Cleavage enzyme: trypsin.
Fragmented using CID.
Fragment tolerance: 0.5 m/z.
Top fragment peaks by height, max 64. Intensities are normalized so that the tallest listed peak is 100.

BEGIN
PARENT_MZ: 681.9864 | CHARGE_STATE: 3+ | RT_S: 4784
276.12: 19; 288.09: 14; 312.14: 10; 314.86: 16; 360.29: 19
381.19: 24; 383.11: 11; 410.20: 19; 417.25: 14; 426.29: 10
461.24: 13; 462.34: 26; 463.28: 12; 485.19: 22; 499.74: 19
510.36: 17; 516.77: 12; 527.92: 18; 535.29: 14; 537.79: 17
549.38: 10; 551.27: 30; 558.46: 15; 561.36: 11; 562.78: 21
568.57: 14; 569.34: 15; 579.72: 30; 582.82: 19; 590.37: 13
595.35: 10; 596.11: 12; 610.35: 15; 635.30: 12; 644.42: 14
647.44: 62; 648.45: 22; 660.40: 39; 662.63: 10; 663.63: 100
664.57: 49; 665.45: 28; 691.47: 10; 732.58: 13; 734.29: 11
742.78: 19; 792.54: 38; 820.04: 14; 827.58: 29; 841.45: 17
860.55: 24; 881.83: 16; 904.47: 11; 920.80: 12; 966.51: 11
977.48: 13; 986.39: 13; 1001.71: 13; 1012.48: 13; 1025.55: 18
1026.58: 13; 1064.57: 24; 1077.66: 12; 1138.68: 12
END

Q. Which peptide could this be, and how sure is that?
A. YGAAVVVM[Oxidation]AFDEQGQADTR (0.99)

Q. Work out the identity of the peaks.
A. y2 (276.12), y5 (590.37), y6 (647.44), y8 (904.47), y9²⁺ (510.36), y15²⁺ (841.45), b6 (561.36), b7 (660.40), b10 (1025.55), b12²⁺ (635.30), b16²⁺ (827.58), y4 or b5 (462.34), y6 13C (648.45), b10 13C (1026.58)

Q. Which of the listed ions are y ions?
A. y2, y5, y6, y8, y9 and y15.

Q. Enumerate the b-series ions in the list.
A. b6, b7, b10, b12 and b16.

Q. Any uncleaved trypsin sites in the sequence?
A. None.